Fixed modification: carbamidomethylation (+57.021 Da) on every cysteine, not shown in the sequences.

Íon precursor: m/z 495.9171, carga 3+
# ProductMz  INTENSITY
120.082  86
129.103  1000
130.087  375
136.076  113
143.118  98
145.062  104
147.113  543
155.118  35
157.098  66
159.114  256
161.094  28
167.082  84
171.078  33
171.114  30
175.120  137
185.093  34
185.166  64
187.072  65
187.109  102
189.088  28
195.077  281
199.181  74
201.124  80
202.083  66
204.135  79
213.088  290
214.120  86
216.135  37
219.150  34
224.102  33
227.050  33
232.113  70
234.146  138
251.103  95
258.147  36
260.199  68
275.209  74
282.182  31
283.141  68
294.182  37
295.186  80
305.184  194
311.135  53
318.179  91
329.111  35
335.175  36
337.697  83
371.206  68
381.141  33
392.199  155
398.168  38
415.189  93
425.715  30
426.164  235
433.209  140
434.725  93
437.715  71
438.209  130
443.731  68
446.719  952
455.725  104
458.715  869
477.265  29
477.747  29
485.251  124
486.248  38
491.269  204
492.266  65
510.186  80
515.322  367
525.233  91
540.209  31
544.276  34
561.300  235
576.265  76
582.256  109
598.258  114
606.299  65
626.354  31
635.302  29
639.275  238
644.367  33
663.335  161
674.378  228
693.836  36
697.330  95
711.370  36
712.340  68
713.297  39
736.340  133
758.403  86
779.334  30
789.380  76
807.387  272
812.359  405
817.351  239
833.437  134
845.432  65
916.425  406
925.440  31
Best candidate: VDRNPDDIKDNGK
Estimated probability: 0.99
Error: +5.1 ppm; Share of listed intensity explained: 30%; Bonds covered: 10 of 12; Precursor neutral mass: 1484.729 Da; Residues whose order the peaks leave open: D2-R3, P5-D6
Ion assignments: y1-H2O 129.103, y1-NH3 130.087, y1 147.113, a2 187.109, y2 204.135, b5-NH3(2+) 283.141, y3 318.179, y6(2+) 337.697, b3 371.206, b7-NH3(2+) 398.168, y4-H2O 415.189, y4 433.209, b4 485.251, y5-NH3 544.276, y5 561.300, b10-NH3(2+) 576.265, y6 674.378, y12(2+) 693.836, b6 697.330, b7 812.359, b8 925.440

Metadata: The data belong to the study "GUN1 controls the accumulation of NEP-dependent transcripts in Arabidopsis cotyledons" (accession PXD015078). Sample organism: Arabidopsis thaliana. For digestion, trypsin was used. Recorded on Q Exactive.